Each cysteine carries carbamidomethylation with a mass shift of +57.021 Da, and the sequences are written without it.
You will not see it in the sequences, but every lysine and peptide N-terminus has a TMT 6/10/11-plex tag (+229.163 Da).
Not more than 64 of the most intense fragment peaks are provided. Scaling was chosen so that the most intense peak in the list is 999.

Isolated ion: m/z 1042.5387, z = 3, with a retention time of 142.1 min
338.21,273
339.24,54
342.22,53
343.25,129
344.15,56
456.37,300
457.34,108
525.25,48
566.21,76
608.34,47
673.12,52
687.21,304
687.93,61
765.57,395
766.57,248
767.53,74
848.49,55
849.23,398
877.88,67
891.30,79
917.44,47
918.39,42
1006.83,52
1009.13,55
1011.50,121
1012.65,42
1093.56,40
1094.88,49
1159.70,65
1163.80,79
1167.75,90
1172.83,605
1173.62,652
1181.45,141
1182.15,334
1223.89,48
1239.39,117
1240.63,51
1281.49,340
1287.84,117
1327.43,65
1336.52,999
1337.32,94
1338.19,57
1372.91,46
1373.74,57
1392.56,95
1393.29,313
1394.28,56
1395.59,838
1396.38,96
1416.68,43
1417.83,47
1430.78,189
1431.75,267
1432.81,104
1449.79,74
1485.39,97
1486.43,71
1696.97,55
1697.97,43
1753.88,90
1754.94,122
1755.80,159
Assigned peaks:
338.21 y2 +YR
566.21 y4 +LD
1430.78 y12
1753.88 y15 +PPE
1181.45 y20^2+
1392.56 y24^2+
343.25 b1 +I
456.37 b2 +L
765.57 b5 +PPD
1372.91 b10
687.21 b10^2+
848.49 b13^2+ +PPE
457.34 b2 isotope
766.57 b5 isotope
Best hit: ILPPDQRPPEPPEPPPVTEEDLDYR (confidence 0.90)
PTMs: only the fixed ones; Explained intensity: 24%; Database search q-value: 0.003; From protein: Cyclin-dependent kinase 13 (CDK13, Q14004); Protein positions: 1254-1278; Measured neutral mass: 3124.594 Da

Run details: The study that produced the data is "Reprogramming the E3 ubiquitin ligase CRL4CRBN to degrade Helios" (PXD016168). The sample under study is from Homo sapiens. Sample conditions: run type: fraction series; strain: Jurkat; material: cells; health: T-cell acute lymphoblastic leukemia cell line; time: 4 hours; tmt channels: vehicle (DMSO) x3, ALV1 1 µM, ALV2 1 µM; fraction: 24. Proteolytic enzyme: trypsin. Fragment spectra were generated by CID and measured on Orbitrap Fusion Lumos. MS2 resolution: low (0.5 m/z tolerance).